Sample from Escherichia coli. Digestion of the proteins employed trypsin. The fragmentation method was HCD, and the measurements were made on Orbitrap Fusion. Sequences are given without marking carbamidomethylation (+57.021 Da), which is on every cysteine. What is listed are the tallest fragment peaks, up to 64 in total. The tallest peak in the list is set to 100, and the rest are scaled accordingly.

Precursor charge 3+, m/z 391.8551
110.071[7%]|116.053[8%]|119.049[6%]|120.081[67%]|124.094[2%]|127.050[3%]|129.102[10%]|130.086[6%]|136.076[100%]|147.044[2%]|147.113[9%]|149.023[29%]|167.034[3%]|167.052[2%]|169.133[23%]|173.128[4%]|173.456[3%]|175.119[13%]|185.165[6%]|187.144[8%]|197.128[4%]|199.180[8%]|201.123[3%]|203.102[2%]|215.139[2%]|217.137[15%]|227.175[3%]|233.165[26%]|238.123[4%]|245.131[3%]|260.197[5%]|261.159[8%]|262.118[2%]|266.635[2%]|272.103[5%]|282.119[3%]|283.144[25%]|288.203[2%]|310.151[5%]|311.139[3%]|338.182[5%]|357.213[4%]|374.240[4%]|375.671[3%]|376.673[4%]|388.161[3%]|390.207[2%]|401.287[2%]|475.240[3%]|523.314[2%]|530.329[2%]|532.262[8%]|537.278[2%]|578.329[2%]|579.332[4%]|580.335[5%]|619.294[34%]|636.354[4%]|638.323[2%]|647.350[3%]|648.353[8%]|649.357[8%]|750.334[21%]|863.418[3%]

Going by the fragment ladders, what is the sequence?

With a charge of 3+, the precursor at m/z 391.8551 amounts to 1172.543 Da as a neutral molecule.

Stepping through the y ions from the C-terminus, beginning from water plus a proton (19.018):
y1 175.119: +156.101 = R
y2 338.182: +163.063 = Y
y3 475.240: +137.058 = H
y4 532.262: +57.022 = G
y5 619.294: +87.032 = S
y6 750.334: +131.040 = M
y7 863.418: +113.084 = L/I
MH+ - last y ion: 310.13 = a gap that may be F + Y (this step gives no order)

Result: (310.13 Da)LMSGHYR, incomplete where a mass is shown. Any L could be I.

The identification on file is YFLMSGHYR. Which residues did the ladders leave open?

310.13 = YF (calculated 310.132)
The whole peptide comes to 1172.544 Da, against 1172.543 measured.

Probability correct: 0.99
Marked peaks:
y1+ +R: 175.119
y2+ +Y: 338.182
y3+ +H: 475.240
y3++: 238.123
y4+ +G: 532.262
y4++: 266.635
y5+ +S: 619.294
y5++: 310.151
y6+ +M: 750.334
y6++: 375.671
y7+ +L: 863.418
b2+ +YF: 311.139
a2+: 283.144
int(LM-CO): 217.137
int(FL-CO): 233.165
int(LM): 245.131
int(FL): 261.159
int(SGH): 282.119
imm(H): 110.071
imm(F): 120.081
imm(Y): 136.076